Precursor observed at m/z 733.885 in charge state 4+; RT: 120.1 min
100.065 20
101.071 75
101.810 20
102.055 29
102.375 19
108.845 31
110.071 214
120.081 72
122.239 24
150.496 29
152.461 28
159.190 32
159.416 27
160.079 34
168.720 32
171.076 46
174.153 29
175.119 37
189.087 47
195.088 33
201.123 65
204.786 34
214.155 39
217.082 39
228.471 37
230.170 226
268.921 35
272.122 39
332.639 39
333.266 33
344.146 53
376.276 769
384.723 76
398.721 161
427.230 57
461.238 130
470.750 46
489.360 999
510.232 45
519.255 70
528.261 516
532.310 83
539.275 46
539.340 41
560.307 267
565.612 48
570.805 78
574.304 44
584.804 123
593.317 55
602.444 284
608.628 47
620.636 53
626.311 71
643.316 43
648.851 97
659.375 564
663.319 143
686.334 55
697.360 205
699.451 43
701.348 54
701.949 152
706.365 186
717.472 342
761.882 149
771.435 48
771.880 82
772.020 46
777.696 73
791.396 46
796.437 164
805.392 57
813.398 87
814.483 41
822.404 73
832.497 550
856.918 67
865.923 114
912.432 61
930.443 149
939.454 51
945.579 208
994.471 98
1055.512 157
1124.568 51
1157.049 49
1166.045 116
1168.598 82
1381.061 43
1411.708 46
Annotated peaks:
376.276: y1
489.360: y2
602.444: y3
717.472: y4
832.497: y5
945.579: y6
648.851: b10++
1411.708: b11
706.365: b11++
771.880: b12++
822.404: b13++
865.923: b14++
930.443: b15++
620.636: b15+++
994.471: b16++
663.319: b16+++
1166.045: b19++
777.696: b19+++
814.483: y5-H2O
697.360: b11-H2O++
813.398: b13-H2O++
856.918: b14-H2O++
1157.049: b19-H2O++
171.076: int(TS-H2O)
189.087: int(TS)
195.088: int(HG)
217.082: int(SE)
344.146: int(LDD)
101.071: Q immonium
102.055: E immonium
110.071: H immonium
230.170: tag ion
Candidate sequences:
- AC[Carbamidomethyl]VVHGSDLK[TMT6plex]DMTSEQLDDILK[TMT6plex] (99%)
Modified residues: carbamidomethylation on C2, a TMT 6/10/11-plex tag on K10 and a TMT 6/10/11-plex tag on K22; Formula: C119[13C]8H212N30[15N]2O42S2; Monoisotopic mass: 2931.5087 Da; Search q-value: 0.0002; From protein: Sodium/potassium-transporting ATPase subunit alpha (ATP1A1, A0ABI8A2Q4); Location: 692-713; Protein's organism: Felis catus; Neutral mass: 2931.511 Da; Order not fixed by the main ion series: A1-K10

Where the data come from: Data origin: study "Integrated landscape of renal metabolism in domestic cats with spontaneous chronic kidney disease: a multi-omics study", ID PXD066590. The sample is from Felis catus. Sample details: material: kidney medulla. Protein digestion was performed with trypsin. Acquisition was done on Orbitrap Fusion Lumos.